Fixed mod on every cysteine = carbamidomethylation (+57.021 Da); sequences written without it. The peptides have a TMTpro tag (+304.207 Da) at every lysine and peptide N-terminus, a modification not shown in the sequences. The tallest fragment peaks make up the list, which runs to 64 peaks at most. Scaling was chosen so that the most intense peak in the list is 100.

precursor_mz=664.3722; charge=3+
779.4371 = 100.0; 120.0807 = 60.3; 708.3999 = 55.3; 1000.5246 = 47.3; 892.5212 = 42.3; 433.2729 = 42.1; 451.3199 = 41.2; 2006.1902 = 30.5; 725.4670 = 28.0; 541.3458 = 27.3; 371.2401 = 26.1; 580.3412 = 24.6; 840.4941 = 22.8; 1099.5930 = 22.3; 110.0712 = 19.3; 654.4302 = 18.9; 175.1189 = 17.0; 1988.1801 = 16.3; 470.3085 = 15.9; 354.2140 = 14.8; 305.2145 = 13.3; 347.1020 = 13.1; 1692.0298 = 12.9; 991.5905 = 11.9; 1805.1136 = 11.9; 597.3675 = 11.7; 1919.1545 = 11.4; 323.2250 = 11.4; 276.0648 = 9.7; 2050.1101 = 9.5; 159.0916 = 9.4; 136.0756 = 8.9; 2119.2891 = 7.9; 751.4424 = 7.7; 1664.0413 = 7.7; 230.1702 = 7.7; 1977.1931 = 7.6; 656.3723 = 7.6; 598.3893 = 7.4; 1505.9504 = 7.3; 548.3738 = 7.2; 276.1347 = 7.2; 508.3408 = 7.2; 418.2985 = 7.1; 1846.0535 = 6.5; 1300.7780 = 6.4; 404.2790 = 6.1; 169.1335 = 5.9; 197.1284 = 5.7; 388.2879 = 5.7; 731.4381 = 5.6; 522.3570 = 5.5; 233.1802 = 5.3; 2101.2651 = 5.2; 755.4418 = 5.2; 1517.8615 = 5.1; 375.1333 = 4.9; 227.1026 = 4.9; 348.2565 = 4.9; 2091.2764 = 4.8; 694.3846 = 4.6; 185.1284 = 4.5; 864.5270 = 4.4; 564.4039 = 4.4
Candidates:
1) QFQALVCDALAVPVR (firm)
Modifications: only the fixed ones
Formula: C83[13C]7H148N22[15N]2O24S
Theoretical neutral mass: 1990.0995 Da
Precursor error: -2.4 ppm
Explained intensity: 65%
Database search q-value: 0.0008
Observed mass: 1990.095 Da
Residues whose order the peaks leave open: P13-V14
Assigned peaks: 779.4371 b4, 120.0807 immonium F, 708.3999 b3, 1000.5246 y9, 892.5212 b5, 433.2729 b1, 725.4670 y7, 541.3458 y5, 371.2401 y3, 580.3412 b2, 840.4941 y8, 1099.5930 y10, 654.4302 y6, 175.1189 y1, 470.3085 y4, 354.2140 y3-NH3, 305.2145 intact tag, 347.1020 internal CDA, 991.5905 b6, 276.0648 internal CD, 751.4424 a4, 276.1347 internal FQ, 169.1335 internal VP-CO, 197.1284 internal VP, 375.1333 internal VCD, 185.1284 internal AL, 864.5270 a5

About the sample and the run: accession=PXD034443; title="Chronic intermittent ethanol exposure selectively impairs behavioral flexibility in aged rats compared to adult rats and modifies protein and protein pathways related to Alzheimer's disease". Biological source: Rattus norvegicus. Proteins were proteolysed with trypsin. What were the spectra measured on? Q Exactive HF.